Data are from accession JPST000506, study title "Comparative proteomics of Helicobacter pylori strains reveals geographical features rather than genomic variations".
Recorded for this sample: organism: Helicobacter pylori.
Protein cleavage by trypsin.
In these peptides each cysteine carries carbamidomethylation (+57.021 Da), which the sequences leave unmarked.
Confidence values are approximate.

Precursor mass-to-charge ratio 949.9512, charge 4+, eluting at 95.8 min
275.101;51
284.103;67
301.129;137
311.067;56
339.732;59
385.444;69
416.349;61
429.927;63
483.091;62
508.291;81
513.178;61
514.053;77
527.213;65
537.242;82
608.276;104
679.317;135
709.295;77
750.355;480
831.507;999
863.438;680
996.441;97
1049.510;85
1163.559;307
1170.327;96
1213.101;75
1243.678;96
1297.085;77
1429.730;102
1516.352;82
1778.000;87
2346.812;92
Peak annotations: {"internal WN": 301.129, "b5": 537.242, "b6": 608.276, "b7": 679.317, "b8": 750.355, "b9": 863.438, "b10": 1049.510, "b11": 1163.559}
Interpretation: DGLNHAAAIWNPEGDMGDVEIWEMAEPLLYLGRN 60%